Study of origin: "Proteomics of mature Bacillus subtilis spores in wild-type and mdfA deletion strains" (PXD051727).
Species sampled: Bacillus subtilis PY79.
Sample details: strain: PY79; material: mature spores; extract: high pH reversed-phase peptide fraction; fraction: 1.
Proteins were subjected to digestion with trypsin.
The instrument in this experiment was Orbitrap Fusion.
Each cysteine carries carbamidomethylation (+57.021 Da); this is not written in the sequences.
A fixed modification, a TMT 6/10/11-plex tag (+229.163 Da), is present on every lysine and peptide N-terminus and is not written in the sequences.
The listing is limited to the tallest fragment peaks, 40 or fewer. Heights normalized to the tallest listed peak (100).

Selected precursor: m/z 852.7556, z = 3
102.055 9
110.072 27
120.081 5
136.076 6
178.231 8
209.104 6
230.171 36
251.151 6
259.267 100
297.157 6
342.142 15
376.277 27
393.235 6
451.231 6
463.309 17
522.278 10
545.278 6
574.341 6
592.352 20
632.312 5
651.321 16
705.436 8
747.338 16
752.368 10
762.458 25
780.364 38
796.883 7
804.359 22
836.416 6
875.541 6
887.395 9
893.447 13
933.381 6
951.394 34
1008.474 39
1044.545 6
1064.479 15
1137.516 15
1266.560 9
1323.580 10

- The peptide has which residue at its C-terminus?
  K (lysine).

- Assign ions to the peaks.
  * 376.277 = y1
* 463.309 = y2
* 592.352 = y3
* 705.436 = y4
* 762.458 = y5
* 875.541 = y6
* 545.278 = b3
* 632.312 = b4
* 747.338 = b5
* 804.359 = b6
* 951.394 = b7
* 1064.479 = b8
* 574.341 = y3-H2O
* 887.395 = b7-CH4SO
* 933.381 = b7-H2O
* 102.055 = imm. E
* 230.171 = tag ion

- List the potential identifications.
  GEESN[+0.9840]GM[+15.9949]ICSLQELGIESK (secure)